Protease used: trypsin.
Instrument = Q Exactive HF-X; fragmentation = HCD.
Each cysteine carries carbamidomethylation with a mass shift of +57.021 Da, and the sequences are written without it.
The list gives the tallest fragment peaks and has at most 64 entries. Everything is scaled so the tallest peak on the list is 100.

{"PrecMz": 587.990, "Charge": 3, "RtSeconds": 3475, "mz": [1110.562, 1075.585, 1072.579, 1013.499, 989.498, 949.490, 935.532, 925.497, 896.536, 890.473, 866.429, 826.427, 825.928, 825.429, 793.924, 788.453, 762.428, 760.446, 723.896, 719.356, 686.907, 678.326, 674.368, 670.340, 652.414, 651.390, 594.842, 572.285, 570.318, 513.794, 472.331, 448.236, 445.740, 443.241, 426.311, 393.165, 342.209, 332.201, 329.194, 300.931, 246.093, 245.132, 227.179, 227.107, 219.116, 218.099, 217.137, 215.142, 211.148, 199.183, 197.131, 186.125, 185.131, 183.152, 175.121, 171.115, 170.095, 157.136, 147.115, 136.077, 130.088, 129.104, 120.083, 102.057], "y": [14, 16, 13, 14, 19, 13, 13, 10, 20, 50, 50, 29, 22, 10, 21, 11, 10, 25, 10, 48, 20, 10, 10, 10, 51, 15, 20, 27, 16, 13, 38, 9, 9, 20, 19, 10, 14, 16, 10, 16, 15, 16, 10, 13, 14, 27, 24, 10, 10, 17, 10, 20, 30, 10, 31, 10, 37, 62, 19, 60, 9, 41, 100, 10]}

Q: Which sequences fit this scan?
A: KIALPEPFFFENGPR, probability 0.99

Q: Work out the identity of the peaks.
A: {"imm. E": 102.06, "imm. F": 120.08, "y1": 175.12, "y3": 329.19, "b4": 426.31, "y4": 443.24, "b9-NH3 2+": 513.79, "y5": 572.29, "b6": 652.41, "y6": 719.36, "y7": 866.43, "b8": 896.54, "y8": 1013.50, "y9": 1110.56}

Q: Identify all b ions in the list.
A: b4, b6 and b8.

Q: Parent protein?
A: Alpha/beta fold hydrolase (RAK27_00835, A0AAW9JUP3, Carnobacterium maltaromaticum), residues 3 to 17.

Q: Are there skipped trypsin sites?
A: No cut occurred after K1, so the count is 1.

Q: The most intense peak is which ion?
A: That peak, m/z 120.083, is imm. F: the immonium ion of phenylalanine.